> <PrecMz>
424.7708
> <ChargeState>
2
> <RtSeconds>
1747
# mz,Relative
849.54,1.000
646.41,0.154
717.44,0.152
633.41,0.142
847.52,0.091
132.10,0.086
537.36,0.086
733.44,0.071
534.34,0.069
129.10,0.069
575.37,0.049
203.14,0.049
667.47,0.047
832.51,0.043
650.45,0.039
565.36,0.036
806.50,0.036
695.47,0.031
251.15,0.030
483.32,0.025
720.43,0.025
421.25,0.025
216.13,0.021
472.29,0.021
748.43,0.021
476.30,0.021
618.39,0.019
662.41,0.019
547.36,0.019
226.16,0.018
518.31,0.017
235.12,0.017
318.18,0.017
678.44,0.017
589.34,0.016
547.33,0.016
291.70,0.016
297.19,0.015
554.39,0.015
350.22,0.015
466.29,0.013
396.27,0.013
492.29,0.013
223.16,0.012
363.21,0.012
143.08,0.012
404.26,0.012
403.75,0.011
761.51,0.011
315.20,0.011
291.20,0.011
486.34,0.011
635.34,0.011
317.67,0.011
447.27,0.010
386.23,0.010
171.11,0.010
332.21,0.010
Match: KPHLVAAL [firm, 99%]
PTMs: none
Formula: C40H69N11O9
Monoisotopic mass: 847.5280 Da
Bonds covered: 7 of 7
Protein match: Sacsin (SACS, Q9NZJ4)
Measured neutral mass: 847.527 Da
Stretches of unproven order: none
Marked peaks:
132.10 → y1
203.14 → y2
226.16 → b2
350.22 → b7-H2O++
363.21 → b3
421.25 → int HLVA
447.27 → int PHLV
476.30 → b4
518.31 → int PHLVA
575.37 → b5
589.34 → int PHLVAA
646.41 → b6
717.44 → b7
720.43 → y7

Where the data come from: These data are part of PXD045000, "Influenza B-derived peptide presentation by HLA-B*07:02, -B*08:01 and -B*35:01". In terms of species, the sample is from Homo sapiens. Experimental condition: strain: C1R.B*07:02; material: B-lymphoblastoid cells; genotype: transfected with HLA-B*07:02; treatment: uninfected; extract: HLA class I peptides immunopurified with W6/32 antibody; fraction: pool 7. Was there a digestion step? No, the peptides were measured without protease treatment. The measurements were made on Q Exactive.